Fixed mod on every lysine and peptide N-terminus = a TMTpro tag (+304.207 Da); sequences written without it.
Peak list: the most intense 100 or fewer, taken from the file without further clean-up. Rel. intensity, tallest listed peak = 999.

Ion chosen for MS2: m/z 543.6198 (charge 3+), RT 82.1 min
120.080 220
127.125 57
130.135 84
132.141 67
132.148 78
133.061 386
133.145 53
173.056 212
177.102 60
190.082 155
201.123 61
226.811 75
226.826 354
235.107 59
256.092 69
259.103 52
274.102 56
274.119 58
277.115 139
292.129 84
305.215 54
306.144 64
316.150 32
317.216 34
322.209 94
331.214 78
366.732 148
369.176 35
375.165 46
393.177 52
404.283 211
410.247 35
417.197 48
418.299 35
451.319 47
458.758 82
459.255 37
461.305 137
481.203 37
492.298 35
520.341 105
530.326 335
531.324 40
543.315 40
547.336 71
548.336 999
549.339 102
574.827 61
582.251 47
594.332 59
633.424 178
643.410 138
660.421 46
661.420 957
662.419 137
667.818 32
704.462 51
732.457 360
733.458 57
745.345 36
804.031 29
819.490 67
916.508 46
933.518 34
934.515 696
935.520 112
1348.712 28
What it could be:
* VGSLASDITGFSGN | firm, 99%
Modifications: only the fixed ones; Theoretical neutral mass: 1627.8378 Da; Protein match: Putative Flagellin Flp1-like domain-containing protein (Bd0119, Q6MRG6); Location: 49-62; Observed mass: 1627.838 Da; Order not shown by the fragments: G10-F11, G13-N14
Fragment ions: 548.336 (b3+), 661.420 (b4+), 934.515 (b7+), 732.457 (b5+), 530.326 (b3-H2O+), 120.080 (F immonium), 173.056 (y2-NH3+), 404.283 (b1+), 633.424 (a4+), 190.082 (y2+), 277.115 (y3+), 643.410 (b4-H2O+), 461.305 (b2+), 662.419 (b4+ isotope), 935.520 (b7+ isotope), 520.341 (a3+), 549.339 (b3+ isotope), 130.135 (reporter ion), 292.129 (int GFS), 132.148 (reporter ion), 256.092 (int ASD-H2O), 819.490 (b6+), 132.141 (reporter ion), 306.144 (int TGF), 201.123 (int SL), 235.107 (int FS), 274.119 (int GFS-H2O), 733.458 (b5+ isotope), 127.125 (reporter ion), 274.102 (int ASD), 305.215 (whole tag), 133.145 (reporter ion), 393.177 (int TGFS), 259.103 (y3-H2O+), 704.462 (a5+), 417.197 (int SDIT), 582.251 (y6+), 916.508 (b7-H2O+), 531.324 (b3-H2O+ isotope), 481.203 (y5+), 316.150 (int SDI)

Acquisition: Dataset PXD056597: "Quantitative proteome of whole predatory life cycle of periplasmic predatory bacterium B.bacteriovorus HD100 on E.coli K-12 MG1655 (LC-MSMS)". The sample comes from Bdellovibrio bacteriovorus HD100. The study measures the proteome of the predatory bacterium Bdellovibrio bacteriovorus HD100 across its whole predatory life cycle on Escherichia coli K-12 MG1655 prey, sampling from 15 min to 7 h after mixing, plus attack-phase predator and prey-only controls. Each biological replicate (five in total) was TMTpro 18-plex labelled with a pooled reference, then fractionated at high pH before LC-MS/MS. Sample details: strain: HD100 and K-12 MG1655; material: cell pellet; genotype: wild type; medium: Ca/HEPES buffer. Proteolytic enzyme: trypsin. Instrument for these spectra: Orbitrap Fusion Lumos.